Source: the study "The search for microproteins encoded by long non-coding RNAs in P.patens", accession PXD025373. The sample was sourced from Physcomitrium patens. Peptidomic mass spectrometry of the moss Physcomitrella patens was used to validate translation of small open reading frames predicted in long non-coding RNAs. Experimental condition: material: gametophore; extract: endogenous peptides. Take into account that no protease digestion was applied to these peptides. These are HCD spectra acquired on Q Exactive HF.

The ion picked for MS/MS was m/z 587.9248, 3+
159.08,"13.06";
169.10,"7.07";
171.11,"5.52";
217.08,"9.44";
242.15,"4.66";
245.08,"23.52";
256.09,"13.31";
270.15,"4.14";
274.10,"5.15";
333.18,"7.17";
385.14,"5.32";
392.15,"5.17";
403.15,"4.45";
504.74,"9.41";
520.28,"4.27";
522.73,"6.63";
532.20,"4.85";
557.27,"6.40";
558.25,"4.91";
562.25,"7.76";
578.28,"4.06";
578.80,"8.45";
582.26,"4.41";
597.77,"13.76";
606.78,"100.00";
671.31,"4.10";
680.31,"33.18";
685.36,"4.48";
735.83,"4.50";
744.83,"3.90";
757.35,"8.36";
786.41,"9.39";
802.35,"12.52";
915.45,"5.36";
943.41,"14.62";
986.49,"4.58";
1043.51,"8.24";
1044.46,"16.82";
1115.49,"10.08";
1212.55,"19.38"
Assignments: y3 = 333.18; y5 = 557.27; y7 = 757.35; y9 = 943.41; y10 = 1044.46; y10^2 = 522.73; y11 = 1115.49; y11^2 = 558.25; y12 = 1212.55; y12^2 = 606.78; y13^2 = 680.31; y14^2 = 744.83; y15^2 = 802.35; b2 = 159.08; b3 = 274.10; b4 = 403.15; y12-H2O^2 = 597.77; y13-H2O^2 = 671.31; y14-H2O^2 = 735.83; b3-H2O = 256.09; b4-H2O = 385.14; b5-H2O = 532.20; PA internal = 169.10; TD internal = 217.08; DE internal = 245.08; PAT internal = 270.15; DEF internal = 392.15
Rank 1: GTDEFPATGEAESHKDA
Match confidence: high, 99%
Modified residues: none
Chemical formula: C73H108N20O31
Calculated mass: 1760.7489 Da
Explained intensity: 82%
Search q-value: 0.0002
Protein match: Uncharacterized protein (LOC112285801, A9SSU4)
Residues: 131-147
Protein's organism: Physcomitrium patens
Order not fixed by the main ion series: G1-T2, G9-E10, A11-E12, S13-H14, K15-A17